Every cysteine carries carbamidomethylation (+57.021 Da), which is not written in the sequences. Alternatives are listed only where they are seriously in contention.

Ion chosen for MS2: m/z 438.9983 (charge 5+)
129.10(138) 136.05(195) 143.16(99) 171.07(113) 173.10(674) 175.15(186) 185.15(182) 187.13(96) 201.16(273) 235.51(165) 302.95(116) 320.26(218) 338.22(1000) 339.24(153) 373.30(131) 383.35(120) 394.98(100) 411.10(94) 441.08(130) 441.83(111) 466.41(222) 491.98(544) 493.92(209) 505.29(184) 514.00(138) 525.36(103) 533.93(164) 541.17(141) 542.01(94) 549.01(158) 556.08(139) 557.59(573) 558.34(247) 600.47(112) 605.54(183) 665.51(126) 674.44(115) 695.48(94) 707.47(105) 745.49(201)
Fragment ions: y1 +R 175.15, y2 +Y 338.22, y3 +K 466.41, y5 +ND 695.48, y9 2+ 541.17, b5 514.00, b10 2+ 556.08, y2-H2O 320.26, b2-H2O 171.07, b9 2+ or y8 2+ 491.98, y10 2+ or b11 2+ 605.54, Imm-Y 136.05
Proposed peptides:
  TSTADYASFKVTGENDKYR and a calcium ion in place of two protons (+37.947 Da), position not fixed by the fragments (confidence 0.90)
Precursor neutral mass: 2189.955 Da

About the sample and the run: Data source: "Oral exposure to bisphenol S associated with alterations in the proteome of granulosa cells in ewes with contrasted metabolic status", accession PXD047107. Species sampled: Ovis aries. The sample: strain: Ile-de-France; material: granulosa cells from preovulatory follicles; fraction: gel band 3. Enzymatic digestion was performed using trypsin. The peptides were measured on LTQ Orbitrap Velos. Low-resolution MS/MS; allow 0.5 m/z on fragment masses.